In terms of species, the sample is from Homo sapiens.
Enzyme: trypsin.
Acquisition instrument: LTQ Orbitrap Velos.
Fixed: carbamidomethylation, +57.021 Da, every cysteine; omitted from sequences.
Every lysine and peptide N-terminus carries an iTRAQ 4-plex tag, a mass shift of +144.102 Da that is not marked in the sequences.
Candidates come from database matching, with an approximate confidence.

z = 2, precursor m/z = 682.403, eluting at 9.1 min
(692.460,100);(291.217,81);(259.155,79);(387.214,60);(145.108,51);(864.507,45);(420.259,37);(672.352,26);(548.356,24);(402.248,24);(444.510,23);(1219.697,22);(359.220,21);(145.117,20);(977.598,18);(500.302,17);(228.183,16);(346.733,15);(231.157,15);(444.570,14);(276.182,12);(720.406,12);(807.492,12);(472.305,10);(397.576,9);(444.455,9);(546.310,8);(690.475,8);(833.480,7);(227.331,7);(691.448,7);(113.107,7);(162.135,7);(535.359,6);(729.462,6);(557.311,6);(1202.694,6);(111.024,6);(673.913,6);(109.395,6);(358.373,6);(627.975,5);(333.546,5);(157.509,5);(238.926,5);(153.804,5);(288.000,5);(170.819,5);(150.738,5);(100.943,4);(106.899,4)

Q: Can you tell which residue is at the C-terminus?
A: That is lysine (K).

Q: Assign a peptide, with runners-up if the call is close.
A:
1. NQIGDKEK | 0.99

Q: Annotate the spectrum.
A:
ion	m/z
cleaved tag	145.108
a1	231.157
b1	259.155
y1	291.217
a2	359.220
b2	387.214
y2-H2O	402.248
y2	420.259
a3	472.305
b3	500.302
b4	557.311
b5	672.352
y3	692.460
y4	807.492
y5	864.507
y6	977.598

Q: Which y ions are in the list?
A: y1, y2, y3, y4, y5 and y6.